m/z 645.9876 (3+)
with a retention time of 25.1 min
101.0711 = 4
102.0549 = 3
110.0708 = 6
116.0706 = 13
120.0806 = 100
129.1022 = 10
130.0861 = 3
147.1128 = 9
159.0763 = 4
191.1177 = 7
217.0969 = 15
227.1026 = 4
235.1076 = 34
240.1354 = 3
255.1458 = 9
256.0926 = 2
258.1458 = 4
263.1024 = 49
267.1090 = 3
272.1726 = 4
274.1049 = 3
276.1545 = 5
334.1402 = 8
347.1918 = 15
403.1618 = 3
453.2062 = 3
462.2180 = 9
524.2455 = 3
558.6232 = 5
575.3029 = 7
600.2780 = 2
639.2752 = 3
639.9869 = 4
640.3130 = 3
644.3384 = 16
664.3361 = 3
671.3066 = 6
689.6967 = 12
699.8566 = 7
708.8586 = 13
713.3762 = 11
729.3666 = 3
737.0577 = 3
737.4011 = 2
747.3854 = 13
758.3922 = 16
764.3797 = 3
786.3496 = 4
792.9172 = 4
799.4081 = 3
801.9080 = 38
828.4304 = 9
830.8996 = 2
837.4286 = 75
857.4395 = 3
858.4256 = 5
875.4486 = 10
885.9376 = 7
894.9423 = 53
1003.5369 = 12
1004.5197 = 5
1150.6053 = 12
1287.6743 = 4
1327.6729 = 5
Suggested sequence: FDASVEHFKQTALDAEK, probability 99%
Mods: none; Elemental formula: C86H130N22O29; Precursor error: +1.8 ppm; Bonds covered: 15 of 16; Protein: Alanine--tRNA ligase (alaS, B2UKT4)
Annotation:
mz,ion
101.0711,imm(Q)
102.0549,imm(E)
110.0708,imm(H)
120.0806,imm(F)
129.1022,y1-H2O
130.0861,y1-NH3
147.1128,y1
159.0763,AS internal
235.1076,a2
256.0926,DAS-H2O internal
258.1458,y2-H2O
263.1024,b2
267.1090,EH internal
274.1049,DAS internal
276.1545,y2
334.1402,b3
347.1918,y3
403.1618,b4-H2O
453.2062,SVEH internal
462.2180,y4
558.6232,y15+++
575.3029,y5
639.9869,precursor-H2O+++
640.3130,precursor-NH3+++
644.3384,y11++
699.8566,y12-H2O++
708.8586,y12++
747.3854,y7
758.3922,y13++
786.3496,b7
801.9080,y14++
828.4304,y15-H2O++
830.8996,b15++
837.4286,y15++
857.4395,y8-H2O
858.4256,y8-NH3
875.4486,y8
885.9376,y16-H2O++
894.9423,y16++
1003.5369,y9
1150.6053,y10
1287.6743,y11

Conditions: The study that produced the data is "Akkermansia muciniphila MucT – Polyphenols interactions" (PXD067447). Sample from Akkermansia muciniphila ATCC BAA-835. Proteolytic enzyme: trypsin. Acquisition: HCD on Orbitrap Exploris 480.